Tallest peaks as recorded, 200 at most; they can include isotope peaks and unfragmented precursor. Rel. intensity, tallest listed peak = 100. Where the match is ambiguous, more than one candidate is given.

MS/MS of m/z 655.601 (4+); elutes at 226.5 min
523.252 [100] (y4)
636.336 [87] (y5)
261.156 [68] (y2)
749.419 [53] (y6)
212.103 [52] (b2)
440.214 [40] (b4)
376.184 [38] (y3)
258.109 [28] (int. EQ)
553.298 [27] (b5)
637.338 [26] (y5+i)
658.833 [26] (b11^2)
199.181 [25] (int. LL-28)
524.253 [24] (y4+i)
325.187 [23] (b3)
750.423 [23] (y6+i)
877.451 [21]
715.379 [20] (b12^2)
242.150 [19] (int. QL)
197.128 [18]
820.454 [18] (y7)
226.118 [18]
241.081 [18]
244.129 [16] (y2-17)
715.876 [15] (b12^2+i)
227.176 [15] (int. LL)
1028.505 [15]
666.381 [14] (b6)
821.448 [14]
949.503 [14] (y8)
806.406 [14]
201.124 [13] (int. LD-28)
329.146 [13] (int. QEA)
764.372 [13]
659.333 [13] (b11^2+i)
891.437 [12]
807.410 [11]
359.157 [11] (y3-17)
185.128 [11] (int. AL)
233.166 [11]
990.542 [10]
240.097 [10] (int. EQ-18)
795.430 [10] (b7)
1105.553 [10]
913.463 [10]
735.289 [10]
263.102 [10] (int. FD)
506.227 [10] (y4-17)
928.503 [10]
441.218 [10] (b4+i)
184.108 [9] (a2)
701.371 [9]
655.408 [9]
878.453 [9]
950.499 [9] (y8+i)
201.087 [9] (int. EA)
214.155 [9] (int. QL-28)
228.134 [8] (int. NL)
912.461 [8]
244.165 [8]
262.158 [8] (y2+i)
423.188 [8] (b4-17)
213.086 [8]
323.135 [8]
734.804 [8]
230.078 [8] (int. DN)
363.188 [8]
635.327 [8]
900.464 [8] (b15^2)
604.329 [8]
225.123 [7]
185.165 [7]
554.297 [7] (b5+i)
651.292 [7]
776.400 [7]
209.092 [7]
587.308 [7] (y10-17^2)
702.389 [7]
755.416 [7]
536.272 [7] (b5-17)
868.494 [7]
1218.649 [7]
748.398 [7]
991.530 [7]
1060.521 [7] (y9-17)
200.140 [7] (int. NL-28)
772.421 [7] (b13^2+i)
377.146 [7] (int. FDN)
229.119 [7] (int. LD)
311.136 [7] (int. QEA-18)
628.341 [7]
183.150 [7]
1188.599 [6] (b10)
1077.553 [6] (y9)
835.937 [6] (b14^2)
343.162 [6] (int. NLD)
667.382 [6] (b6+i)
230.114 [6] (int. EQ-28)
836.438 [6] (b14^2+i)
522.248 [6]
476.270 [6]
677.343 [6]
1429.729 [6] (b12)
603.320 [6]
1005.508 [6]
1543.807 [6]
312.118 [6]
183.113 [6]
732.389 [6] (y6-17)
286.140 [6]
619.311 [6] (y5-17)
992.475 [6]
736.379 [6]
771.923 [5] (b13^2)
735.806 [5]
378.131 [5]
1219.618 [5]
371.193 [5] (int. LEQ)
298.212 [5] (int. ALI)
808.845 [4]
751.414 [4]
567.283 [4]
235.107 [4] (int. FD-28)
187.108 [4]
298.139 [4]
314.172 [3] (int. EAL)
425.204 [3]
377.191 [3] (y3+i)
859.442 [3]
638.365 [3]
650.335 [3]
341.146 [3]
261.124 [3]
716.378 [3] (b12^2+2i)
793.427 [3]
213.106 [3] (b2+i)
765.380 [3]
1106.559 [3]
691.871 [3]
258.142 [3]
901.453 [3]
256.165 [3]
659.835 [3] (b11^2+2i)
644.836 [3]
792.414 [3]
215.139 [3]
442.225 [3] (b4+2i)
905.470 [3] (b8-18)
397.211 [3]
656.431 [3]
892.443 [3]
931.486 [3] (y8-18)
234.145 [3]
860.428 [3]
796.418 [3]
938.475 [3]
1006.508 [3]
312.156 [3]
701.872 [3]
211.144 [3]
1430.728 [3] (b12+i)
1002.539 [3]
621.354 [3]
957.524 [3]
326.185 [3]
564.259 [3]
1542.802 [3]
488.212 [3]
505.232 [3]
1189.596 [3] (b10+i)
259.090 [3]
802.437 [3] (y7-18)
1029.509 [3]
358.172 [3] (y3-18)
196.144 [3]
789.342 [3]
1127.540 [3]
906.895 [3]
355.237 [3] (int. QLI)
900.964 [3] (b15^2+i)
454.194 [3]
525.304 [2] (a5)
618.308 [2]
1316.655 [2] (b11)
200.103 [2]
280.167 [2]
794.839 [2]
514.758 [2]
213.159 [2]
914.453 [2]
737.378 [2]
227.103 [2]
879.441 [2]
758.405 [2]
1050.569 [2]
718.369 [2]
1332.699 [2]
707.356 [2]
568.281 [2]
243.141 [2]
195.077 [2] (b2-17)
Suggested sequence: PNLDLLEQQHQLIQEALIFDNK - very strong, 99%
Cleavages seen: 17 of 21
Protein match: Alpha-actinin-4 (ACTN4, O43707)
Position in protein: 702-723
Protein's organism: Homo sapiens

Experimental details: This one is from Homo sapiens. Recorded for this sample: material: cell line; strain: OVKATE. The protein sample was treated with trypsin for digestion. Fragmentation mode: HCD.